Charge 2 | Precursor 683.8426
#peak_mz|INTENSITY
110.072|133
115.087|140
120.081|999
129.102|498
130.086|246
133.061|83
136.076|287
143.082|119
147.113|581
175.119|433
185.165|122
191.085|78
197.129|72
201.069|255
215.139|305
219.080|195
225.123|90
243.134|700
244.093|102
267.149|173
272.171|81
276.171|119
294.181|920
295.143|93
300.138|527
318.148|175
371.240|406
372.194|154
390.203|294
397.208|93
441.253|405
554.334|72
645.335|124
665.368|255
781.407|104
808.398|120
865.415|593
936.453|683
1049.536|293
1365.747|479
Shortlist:
  MSVIAGYQVNER (confidence 0.99)
PTMs: none; Calculated mass: 1365.6711 Da; Share of listed intensity explained: 32%; Backbone bonds with an ion: 7 of 11; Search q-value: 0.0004; Measured neutral mass: 1365.671 Da
Labelled peaks: 175.119 is y1 | 645.335 is y5 | 808.398 is y6 | 865.415 is y7 | 936.453 is y8 | 1049.536 is y9 | 219.080 is b2 | 318.148 is b3 | 201.069 is b2-H2O | 300.138 is b3-H2O | 191.085 is a2 | 136.076 is Imm-Y

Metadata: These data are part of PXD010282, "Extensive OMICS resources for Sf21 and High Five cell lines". The study covers Spodoptera frugiperda and Trichoplusia ni. Experimental condition: strain: Sf21; material: cells; extract: tryptic peptides, high pH reversed-phase prefractionated; method: MaxQuant Andromeda peak list, HCD FTMS. The digestion used trypsin. Multiply charged fragments may be listed at their singly charged m/z, since the data were charge-deconvoluted.